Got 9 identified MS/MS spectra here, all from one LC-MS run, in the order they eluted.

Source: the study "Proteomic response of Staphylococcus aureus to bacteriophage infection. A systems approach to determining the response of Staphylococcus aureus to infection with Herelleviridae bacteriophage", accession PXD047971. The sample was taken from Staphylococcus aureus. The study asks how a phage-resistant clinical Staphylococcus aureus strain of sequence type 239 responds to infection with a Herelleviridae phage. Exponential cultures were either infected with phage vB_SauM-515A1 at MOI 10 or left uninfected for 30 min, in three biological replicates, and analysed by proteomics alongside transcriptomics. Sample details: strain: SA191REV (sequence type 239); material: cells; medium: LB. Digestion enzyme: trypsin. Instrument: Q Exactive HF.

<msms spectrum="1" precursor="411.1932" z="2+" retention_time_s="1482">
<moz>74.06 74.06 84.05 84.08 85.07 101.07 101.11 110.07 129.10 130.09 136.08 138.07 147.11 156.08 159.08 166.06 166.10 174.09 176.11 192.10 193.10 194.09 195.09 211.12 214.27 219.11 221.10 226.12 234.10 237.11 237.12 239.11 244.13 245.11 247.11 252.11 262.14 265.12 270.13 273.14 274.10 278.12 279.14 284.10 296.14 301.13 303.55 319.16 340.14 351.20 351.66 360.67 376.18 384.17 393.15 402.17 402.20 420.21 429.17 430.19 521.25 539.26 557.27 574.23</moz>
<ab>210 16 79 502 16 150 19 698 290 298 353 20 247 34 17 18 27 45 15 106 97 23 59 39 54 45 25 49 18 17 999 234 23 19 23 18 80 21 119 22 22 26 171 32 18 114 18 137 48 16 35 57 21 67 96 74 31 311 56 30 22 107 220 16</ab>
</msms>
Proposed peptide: TYHTGDK
Est. probability: 0.99
Molecular formula: C35H52N10O13
Mass error: +0.4 ppm
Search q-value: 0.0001
Order not fixed by the main ion series: none
Explained peaks: 237.12 = a2; 110.07 = imm H; 84.08 = imm K-NH3; 136.08 = imm Y; 420.21 = y4; 130.09 = y1-NH3; 129.10 = y1-H2O; 147.11 = y1; 239.11 = internal HT; 557.27 = y5; 74.06 = a1; 279.14 = y5++; 319.16 = y3; 270.13 = y5-H2O++; 301.13 = internal YH; 539.26 = y5-H2O; 262.14 = y2; 402.17 = b3; 384.17 = b3-H2O; 360.67 = y6++; 211.12 = internal HT-CO; 351.66 = y6-H2O++; 402.20 = y4-H2O; 278.12 = internal HTG-H2O; 221.10 = internal HT-H2O; 247.11 = b2-H2O; 244.13 = y2-H2O; 274.10 = internal TGD; 273.14 = internal YH-CO; 265.12 = b2; 245.11 = y2-NH3; 101.11 = imm K; 296.14 = internal HTG; 159.08 = internal TG

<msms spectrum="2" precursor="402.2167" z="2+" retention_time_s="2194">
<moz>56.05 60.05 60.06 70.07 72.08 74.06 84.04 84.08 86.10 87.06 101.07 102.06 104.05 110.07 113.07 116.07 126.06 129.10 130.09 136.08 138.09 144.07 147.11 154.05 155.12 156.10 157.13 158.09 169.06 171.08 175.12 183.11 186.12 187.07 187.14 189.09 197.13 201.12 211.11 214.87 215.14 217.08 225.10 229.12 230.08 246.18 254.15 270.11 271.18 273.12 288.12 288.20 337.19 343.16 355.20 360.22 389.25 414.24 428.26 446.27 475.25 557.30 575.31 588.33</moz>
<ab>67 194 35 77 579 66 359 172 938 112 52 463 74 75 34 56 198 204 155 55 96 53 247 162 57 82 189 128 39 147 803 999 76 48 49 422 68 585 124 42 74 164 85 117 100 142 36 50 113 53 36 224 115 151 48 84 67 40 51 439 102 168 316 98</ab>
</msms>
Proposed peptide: EVEGTIR
Est. probability: 0.95
Molecular formula: C33H58N10O13
Mass error: +0.5 ppm
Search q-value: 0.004
Source protein: Large ribosomal subunit protein bL9 (rplI, P66317)
Species: Staphylococcus aureus
Order not fixed by the main ion series: E1-V2
Explained peaks: 86.10 = imm L/I; 175.12 = y1; 201.12 = a2; 72.08 = imm V; 102.06 = a1; 446.27 = y4; 84.04 = imm E-H2O; 575.31 = y5; 288.20 = y2; 557.30 = y5-H2O; 158.09 = y1-NH3; 211.11 = b2-H2O; 229.12 = b2; 271.18 = y2-NH3; 215.14 = internal TI; 197.13 = internal TI-H2O; 389.25 = y3; 74.06 = imm T; 428.26 = y4-H2O; 270.11 = internal EGT-H2O; 187.14 = internal TI-CO; 187.07 = internal EG; 169.06 = internal EG-H2O; 288.12 = internal EGT

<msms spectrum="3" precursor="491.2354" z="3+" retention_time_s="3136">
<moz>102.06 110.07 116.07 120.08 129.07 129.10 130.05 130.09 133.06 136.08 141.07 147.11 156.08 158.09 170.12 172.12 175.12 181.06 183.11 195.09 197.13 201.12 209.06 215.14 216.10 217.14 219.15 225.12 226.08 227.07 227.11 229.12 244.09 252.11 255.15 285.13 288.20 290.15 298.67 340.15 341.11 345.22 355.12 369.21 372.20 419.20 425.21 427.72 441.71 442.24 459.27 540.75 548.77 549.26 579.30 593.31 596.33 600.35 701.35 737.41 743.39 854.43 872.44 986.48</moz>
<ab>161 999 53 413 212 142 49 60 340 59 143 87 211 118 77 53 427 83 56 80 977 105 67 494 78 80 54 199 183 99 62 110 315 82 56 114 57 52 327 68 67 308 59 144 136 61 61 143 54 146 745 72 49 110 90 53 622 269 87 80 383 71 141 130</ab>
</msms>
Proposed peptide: ELDQNEFHNGIR
Est. probability: 0.99
Molecular formula: C62H94N20O22
Mass error: -0.5 ppm
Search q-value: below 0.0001
Order not fixed by the main ion series: E1-Q4
Explained peaks: 110.07 = imm H; 459.27 = y4; 596.33 = y5; 215.14 = a2; 175.12 = y1; 120.08 = imm F; 743.39 = y6; 298.67 = y5++; 244.09 = internal DQ; 345.22 = y3; 225.12 = b2-H2O; 102.06 = a1; 442.24 = y4-NH3; 427.72 = y7-H2O++; 872.44 = y7; 372.20 = y6++; 986.48 = y8; 158.09 = y1-NH3; 285.13 = internal FH; 229.12 = internal LD; 549.26 = y9-NH3++; 201.12 = internal LD-CO; 579.30 = y5-NH3; 252.11 = internal HN; 216.10 = internal DQ-CO; 854.43 = y7-H2O; 340.15 = b3-H2O; 288.20 = y2; 290.15 = y5-NH3++; 548.77 = y9-H2O++

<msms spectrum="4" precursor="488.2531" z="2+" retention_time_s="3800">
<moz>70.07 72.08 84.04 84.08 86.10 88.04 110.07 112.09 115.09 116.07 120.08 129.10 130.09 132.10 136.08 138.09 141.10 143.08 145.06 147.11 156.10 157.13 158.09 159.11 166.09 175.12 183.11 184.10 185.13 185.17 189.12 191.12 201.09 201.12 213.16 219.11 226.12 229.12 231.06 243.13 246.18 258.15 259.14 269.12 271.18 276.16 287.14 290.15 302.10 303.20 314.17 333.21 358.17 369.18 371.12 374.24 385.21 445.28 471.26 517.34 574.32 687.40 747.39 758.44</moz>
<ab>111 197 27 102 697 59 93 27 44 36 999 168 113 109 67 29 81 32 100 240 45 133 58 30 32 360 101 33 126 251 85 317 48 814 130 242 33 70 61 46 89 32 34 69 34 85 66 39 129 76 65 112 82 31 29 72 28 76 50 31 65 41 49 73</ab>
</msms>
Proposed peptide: DLDDAISVK
Est. probability: 0.99
Molecular formula: C41H70N10O17
Mass error: -0.4 ppm
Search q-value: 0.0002
Order not fixed by the main ion series: D1-L2, A5-I6
Explained peaks: 201.12 = a2; 86.10 = imm L/I; 147.11 = y1; 72.08 = imm V; 129.10 = y1-H2O; 302.10 = internal DDA; 130.09 = y1-NH3; 333.21 = y3; 84.08 = imm K-NH3; 246.18 = y2; 229.12 = b2; 88.04 = a1; 747.39 = y7; 517.34 = y5

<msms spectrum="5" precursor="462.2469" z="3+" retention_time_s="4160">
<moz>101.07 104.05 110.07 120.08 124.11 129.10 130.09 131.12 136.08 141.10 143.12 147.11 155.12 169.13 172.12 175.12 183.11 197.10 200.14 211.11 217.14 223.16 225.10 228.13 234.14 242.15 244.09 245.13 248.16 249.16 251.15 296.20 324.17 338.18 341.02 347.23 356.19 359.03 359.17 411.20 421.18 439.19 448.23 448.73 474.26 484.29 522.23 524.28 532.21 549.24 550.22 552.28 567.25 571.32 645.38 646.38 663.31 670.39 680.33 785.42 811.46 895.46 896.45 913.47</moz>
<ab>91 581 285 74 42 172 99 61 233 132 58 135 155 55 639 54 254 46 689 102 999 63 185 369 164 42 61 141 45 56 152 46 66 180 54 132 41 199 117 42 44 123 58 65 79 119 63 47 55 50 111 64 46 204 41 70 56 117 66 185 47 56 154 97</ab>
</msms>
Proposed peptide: MLNIQDVSHLSK
Est. probability: 0.99
Molecular formula: C59H101N17O19S
Mass error: +0.6 ppm
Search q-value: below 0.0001
Order not fixed by the main ion series: M1-L2
Explained peaks: 217.14 = a2; 200.14 = internal LN-CO; 104.05 = imm M; 228.13 = internal LN; 110.07 = imm H; 571.32 = y5; 785.42 = y7; 225.10 = internal SH; 338.18 = internal SHL; 129.10 = y1-H2O; 234.14 = y2; 896.45 = y8-NH3; 251.15 = internal HL; 245.13 = b2; 147.11 = y1; 347.23 = y3; 439.19 = internal DVSH; 484.29 = y4; 670.39 = y6; 359.17 = b3; 130.09 = y1-NH3; 913.47 = y8; 101.07 = imm Q; 324.17 = internal VSH; 448.73 = y8-NH3++; 223.16 = internal HL-CO; 244.09 = internal QD; 448.23 = y8-H2O++; 895.46 = y8-H2O; 197.10 = internal SH-CO; 242.15 = internal IQ; 356.19 = internal NIQ

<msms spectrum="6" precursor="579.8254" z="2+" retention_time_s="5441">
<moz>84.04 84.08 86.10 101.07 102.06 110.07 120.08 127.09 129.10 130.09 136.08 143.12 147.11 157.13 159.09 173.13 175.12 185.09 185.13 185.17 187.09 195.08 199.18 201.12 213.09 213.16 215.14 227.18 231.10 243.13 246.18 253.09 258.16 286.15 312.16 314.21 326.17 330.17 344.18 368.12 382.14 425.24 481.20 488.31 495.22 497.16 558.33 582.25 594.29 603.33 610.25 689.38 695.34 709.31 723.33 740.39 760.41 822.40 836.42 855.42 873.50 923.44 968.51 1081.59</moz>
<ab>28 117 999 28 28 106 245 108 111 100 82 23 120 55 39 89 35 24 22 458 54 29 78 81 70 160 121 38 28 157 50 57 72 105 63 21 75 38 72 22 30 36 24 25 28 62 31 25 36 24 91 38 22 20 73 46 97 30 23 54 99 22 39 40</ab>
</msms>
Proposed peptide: VWIAMALAQR
Est. probability: 0.98
Molecular formula: C53H87N15O12S
Mass error: -1.5 ppm
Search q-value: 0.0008
Order not fixed by the main ion series: V1-W2, A6-Q9
Explained peaks: 86.10 = imm L/I; 286.15 = b2; 873.50 = y8; 760.41 = y7; 258.16 = a2; 159.09 = imm W; 689.38 = y6; 175.12 = y1; 558.33 = y5; 84.04 = imm Q-NH3; 101.07 = imm Q
Looks chimeric with: VIIETVLLDHDEIVK (3+, m/z 579.33): 147.11 = y1; 213.16 = b2; 246.18 = y2; 488.31 = y4; 603.33 = y5; 740.39 = y6; 855.42 = y7; 968.51 = y8; 1081.59 = y9

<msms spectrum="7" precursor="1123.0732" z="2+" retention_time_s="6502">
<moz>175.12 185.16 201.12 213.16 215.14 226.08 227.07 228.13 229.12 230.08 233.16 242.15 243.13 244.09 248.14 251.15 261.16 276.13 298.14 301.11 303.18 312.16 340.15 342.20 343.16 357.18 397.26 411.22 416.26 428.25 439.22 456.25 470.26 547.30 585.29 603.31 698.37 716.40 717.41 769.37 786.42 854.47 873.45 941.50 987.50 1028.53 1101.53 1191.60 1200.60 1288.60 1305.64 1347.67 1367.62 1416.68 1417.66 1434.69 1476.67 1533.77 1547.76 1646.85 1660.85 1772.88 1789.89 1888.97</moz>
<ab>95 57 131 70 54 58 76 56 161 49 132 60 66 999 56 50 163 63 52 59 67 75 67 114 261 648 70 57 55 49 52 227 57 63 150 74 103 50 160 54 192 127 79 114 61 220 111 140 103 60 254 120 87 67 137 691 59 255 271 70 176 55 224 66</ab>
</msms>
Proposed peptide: DQLVELIENYSSHGLMIQR
Est. probability: 0.99
Molecular formula: C97H157N27O32S
Mass error: +4.9 ppm
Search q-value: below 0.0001
Source protein: Segregation and condensation protein B (scpB, P60218)
Species: Staphylococcus aureus
Order not fixed by the main ion series: D1-Q2, G14-L15
Explained peaks: 244.09 = b2; 1434.69 = y12; 357.18 = b3; 1547.76 = y13; 1305.64 = y11; 456.25 = b4; 1789.89 = y15; 1028.53 = y9; 1660.85 = y14; 229.12 = internal VE; 717.41 = y6; 585.29 = b5; 1191.60 = y10; 1417.66 = y12-NH3; 201.12 = internal VE-CO; 854.47 = y7; 941.50 = y8; 342.20 = internal LVE; 698.37 = b6; 175.12 = y1; 227.07 = b2-NH3; 213.16 = internal LV; 1416.68 = y12-H2O; 340.15 = b3-NH3; 303.18 = y2; 243.13 = internal EL; 1888.97 = y16; 547.30 = y4; 1288.60 = y11-NH3; 242.15 = internal QL; 226.08 = b2-H2O; 470.26 = internal QLVE; 185.16 = internal LV-CO; 1772.88 = y15-NH3; 416.26 = y3; 215.14 = internal EL-CO; 439.22 = b4-NH3; 428.25 = a4

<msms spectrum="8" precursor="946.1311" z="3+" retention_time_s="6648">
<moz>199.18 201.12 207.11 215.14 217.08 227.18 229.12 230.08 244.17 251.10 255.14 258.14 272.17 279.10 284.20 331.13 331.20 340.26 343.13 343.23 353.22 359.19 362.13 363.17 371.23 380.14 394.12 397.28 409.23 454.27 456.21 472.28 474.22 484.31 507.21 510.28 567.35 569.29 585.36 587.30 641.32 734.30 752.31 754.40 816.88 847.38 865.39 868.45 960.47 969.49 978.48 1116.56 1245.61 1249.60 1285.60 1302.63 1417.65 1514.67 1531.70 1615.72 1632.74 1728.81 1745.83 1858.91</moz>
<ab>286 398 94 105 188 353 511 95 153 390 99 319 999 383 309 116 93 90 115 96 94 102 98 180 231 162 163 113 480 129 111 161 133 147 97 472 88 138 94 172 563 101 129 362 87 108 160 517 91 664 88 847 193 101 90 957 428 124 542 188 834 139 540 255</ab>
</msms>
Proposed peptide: LDYDTSGLLLLTNDGEFTNLMTHPR
Est. probability: 0.99
Molecular formula: C124H194N32O42S
Mass error: -1.2 ppm
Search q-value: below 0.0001
Order not fixed by the main ion series: L1-D2, Y3-D4, T5-G7, P24-R25
Explained peaks: 272.17 = y2; 1302.63 = y11; 1116.56 = y9; 1632.74 = y14; 969.49 = y8; 641.32 = y5; 1531.70 = y13; 1745.83 = y15; 868.45 = y7; 229.12 = b2; 409.23 = y3; 510.28 = y4; 1417.65 = y12; 201.12 = a2; 251.10 = internal DY-CO; 279.10 = internal DY; 754.40 = y6; 227.18 = internal LL; 258.14 = internal SGL; 284.20 = internal GLL; 199.18 = internal LL-CO; 1858.91 = y16; 371.23 = internal SGLL; 1245.61 = y10; 1615.72 = y14-NH3; 217.08 = internal DT; 363.17 = internal FTN; 394.12 = internal DYD; 380.14 = internal YDT; 865.39 = b8; 1728.81 = y15-NH3; 752.31 = b7; 1514.67 = y13-NH3; 331.13 = internal TND; 397.28 = internal GLLL; 847.38 = b8-H2O; 215.14 = internal LT; 359.19 = internal TSGL; 734.30 = b7-H2O; 255.14 = y2-NH3; 362.13 = internal YDT-H2O; 507.21 = b4; 230.08 = internal ND; 960.47 = b9-H2O; 1285.60 = y11-NH3; 340.26 = internal LLL; 978.48 = b9; 816.88 = y14++

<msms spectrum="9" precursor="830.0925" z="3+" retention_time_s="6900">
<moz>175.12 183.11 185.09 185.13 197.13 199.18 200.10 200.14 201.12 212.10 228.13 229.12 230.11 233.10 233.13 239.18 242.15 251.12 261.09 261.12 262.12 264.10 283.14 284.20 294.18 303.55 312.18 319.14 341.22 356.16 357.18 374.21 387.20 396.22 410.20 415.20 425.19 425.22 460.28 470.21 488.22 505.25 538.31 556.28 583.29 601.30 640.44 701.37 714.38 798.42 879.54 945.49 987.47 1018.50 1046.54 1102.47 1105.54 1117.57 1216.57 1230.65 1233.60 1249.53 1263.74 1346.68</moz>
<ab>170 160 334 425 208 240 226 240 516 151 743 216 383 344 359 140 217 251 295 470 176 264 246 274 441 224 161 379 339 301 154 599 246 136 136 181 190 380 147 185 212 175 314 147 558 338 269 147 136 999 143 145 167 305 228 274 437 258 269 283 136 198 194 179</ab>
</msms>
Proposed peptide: EMLNLIAQTQLQSGYPYLMFK
Est. probability: 0.99
Molecular formula: C114H178N26O32S2
Mass error: +0.6 ppm
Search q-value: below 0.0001
Order not fixed by the main ion series: E1-M2, L3-N4, A7-Q10, G14-Y15, F20-K21
Explained peaks: 798.42 = y6; 374.21 = internal PYL; 583.29 = b5-H2O; 294.18 = y2; 1105.54 = y9; 425.22 = y3; 233.10 = a2; 341.22 = internal LNL; 601.30 = b5; 538.31 = y4; 1018.50 = y8; 356.16 = b3-H2O; 261.09 = b2; 1216.57 = y10-NH3; 488.22 = b4; 470.21 = b4-H2O; 1346.68 = y11; 505.25 = internal PYLM; 701.37 = y5; 1233.60 = y10; 714.38 = b6